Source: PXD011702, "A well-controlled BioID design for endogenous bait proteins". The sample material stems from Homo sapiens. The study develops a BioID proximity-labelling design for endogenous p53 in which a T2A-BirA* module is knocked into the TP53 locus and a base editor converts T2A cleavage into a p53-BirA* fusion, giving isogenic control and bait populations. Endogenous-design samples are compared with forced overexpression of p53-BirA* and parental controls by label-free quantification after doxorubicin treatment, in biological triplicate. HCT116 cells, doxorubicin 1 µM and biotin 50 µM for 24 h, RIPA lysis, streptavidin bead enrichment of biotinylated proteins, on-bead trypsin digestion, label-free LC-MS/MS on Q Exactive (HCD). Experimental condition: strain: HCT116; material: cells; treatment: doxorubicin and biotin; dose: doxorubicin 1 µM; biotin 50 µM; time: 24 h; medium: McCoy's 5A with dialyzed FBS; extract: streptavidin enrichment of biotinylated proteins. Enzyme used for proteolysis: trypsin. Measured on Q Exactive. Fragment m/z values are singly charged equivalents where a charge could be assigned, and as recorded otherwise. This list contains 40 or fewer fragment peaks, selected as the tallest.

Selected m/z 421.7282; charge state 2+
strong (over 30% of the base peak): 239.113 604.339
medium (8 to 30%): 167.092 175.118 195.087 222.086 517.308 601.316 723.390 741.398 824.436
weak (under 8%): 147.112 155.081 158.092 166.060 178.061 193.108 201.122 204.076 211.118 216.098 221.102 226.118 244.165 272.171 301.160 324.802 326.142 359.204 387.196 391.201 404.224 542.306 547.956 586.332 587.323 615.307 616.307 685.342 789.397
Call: THSLTQR [near certain]
Mods: none
Theoretical neutral mass: 841.4406 Da
Precursor mass error: +1.5 ppm
Matched intensity: 61%
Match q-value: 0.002
Protein match: Ataxin-7 (ATXN7, O15265)
Stretches of unproven order: T5-Q6
Interpreted peaks:
- y1+ +R, 175.12
- y3+ +TQ, 404.22
- y4+ +L, 517.31
- y5+ +S, 604.34
- y6+ +H, 741.40
- b2+ +TH, 239.11
- b3+ +S, 326.14
- y1-NH3+, 158.09
- y3-NH3+, 387.20
- y5-H2O+, 586.33
- y6-H2O+, 723.39
- b2-H2O+, 221.10
- a2+, 211.12
- internal SL, 201.12